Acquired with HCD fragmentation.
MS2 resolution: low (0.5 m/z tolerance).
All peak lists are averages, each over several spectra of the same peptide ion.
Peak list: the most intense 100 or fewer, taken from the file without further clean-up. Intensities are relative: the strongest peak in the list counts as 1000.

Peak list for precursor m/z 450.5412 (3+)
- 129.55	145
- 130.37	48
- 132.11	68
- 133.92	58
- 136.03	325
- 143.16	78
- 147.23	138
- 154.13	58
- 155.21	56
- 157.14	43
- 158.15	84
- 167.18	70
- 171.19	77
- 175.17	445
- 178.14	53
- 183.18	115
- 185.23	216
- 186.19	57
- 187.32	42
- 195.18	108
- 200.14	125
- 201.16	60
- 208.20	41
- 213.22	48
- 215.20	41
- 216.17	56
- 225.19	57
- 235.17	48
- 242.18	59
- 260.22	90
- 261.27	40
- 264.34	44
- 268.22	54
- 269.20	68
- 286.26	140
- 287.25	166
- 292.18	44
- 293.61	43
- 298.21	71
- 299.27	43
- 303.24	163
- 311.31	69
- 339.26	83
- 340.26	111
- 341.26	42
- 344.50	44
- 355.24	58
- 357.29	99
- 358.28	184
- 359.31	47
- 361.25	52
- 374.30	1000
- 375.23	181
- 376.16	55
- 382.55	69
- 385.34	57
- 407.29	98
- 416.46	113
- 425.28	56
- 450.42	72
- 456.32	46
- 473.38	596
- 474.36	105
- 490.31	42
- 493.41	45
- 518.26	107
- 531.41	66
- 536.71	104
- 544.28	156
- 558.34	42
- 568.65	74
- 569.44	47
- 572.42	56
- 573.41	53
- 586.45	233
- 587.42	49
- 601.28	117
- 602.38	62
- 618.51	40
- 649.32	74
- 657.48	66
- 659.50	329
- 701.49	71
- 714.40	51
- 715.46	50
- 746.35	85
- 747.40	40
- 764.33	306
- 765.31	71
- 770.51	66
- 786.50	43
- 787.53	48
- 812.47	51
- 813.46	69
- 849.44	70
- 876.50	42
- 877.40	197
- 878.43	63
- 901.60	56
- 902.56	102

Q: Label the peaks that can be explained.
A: 175.17 -> y1 +R, 303.24 -> y2 +Q, 374.30 -> y3 +A, 473.38 -> y4 +V, 586.45 -> y5 +L, 701.49 -> y6 +D, 358.28 -> b3 +YGH, 518.26 -> b4 +C[Carbamidomethyl], 649.32 -> b5 +M, 764.33 -> b6 +D, 877.40 -> b7 +L, 158.15 -> y1-NH3, 286.26 -> y2-NH3, 357.29 -> y3-NH3, 340.26 -> b3-H2O, 746.35 -> b6-H2O, 136.03 -> immonium Y, 359.31 -> b3 iso1, 375.23 -> y3 iso1, 474.36 -> y4 iso1, 587.42 -> y5 iso1, 747.40 -> b6-H2O iso1, 765.31 -> b6 iso1, 878.43 -> b7 iso1

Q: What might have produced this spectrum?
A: YGHC[Carbamidomethyl]MDLVAQR
Confidence in the match: 0.99

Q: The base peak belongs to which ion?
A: m/z 374.30 represents y3, namely the last 3 residues (AQR), charge 1+.

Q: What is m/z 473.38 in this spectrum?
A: m/z 473.38 is identified as y4, representing the last 4 residues (VAQR), charge 1+.